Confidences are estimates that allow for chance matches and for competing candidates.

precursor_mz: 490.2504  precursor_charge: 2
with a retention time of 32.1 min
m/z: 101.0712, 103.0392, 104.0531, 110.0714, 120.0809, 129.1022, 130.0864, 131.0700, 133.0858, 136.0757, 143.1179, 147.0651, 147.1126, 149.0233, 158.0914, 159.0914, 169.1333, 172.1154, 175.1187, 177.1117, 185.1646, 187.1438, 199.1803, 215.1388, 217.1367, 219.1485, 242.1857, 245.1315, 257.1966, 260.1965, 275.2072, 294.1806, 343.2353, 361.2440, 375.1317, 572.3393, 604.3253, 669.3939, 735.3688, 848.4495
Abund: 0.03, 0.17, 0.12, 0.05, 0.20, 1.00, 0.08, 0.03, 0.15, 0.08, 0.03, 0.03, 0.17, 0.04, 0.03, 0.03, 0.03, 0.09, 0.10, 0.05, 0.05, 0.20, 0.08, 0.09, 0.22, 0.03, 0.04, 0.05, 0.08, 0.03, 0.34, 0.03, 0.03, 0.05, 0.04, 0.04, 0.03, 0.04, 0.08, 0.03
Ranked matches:
1. MLMQDLTK (confidence 95%)
Mods: none
Molecular formula: C41H74N10O13S2
Theoretical neutral mass: 978.4878 Da
Precursor mass error: -1.6 ppm
Backbone bonds with an ion: 5 of 7
Measured neutral mass: 978.486 Da
Assigned peaks:
ion	m/z
imm. Q	101.07
imm. M	104.05
y1-H2O	129.10
y1-NH3	130.09
y1	147.11
a2	217.14
b2	245.13
y3-H2O	343.24
y3	361.24
internal-MQD	375.13
y5	604.33
y6	735.37
y7	848.45

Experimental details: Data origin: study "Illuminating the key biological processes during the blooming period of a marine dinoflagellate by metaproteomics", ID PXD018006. The sample originates from Prorocentrum donghaiense. Recorded for this sample: material: cells (field phytoplankton); setting: coastal sea, dinoflagellate bloom area; extract: tryptic peptides, high-pH reversed-phase fraction. The digestion used trypsin. Measured on Q Exactive HF (HCD).